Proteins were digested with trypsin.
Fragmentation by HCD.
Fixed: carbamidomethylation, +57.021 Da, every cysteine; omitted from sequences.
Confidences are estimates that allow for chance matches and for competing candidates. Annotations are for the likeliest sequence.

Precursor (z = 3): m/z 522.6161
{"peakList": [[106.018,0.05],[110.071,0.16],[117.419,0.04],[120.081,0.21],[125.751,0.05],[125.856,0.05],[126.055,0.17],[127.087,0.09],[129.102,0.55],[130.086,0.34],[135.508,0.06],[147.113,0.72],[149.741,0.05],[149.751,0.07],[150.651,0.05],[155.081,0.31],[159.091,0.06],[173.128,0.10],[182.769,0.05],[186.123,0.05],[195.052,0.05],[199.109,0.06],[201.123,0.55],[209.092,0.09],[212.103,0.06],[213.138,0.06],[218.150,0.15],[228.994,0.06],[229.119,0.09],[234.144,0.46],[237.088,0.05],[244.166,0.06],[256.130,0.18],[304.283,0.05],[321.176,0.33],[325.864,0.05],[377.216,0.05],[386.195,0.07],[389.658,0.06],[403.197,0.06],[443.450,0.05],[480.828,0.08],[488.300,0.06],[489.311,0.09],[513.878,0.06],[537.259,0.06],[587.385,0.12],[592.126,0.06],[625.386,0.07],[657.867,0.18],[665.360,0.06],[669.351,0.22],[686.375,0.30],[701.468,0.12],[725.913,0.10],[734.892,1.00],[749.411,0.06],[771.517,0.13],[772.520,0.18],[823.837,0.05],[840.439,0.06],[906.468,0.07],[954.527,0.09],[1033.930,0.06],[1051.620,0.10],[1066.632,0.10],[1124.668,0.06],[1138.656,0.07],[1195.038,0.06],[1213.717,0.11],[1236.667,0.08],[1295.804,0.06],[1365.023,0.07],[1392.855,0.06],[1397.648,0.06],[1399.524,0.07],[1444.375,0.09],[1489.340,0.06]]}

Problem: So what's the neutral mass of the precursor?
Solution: Neutral mass: 1564.826 Da; formula: (m/z − 1.00728) × 3.

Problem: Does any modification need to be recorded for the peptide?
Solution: No, there is none to report.

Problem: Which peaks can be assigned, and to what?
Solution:
| m/z | ion |
|---|---|
| 147.113 | y1 |
| 234.144 | y2 |
| 321.176 | y3 |
| 734.892 | y13++ |
| 129.102 | y1-H2O |
| 130.086 | y1-NH3 |
| 256.130 | internal PGT |
| 403.197 | internal PGTF |
| 120.081 | Imm-F |

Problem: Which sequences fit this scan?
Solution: PPGTFLLRFSESSK 0.99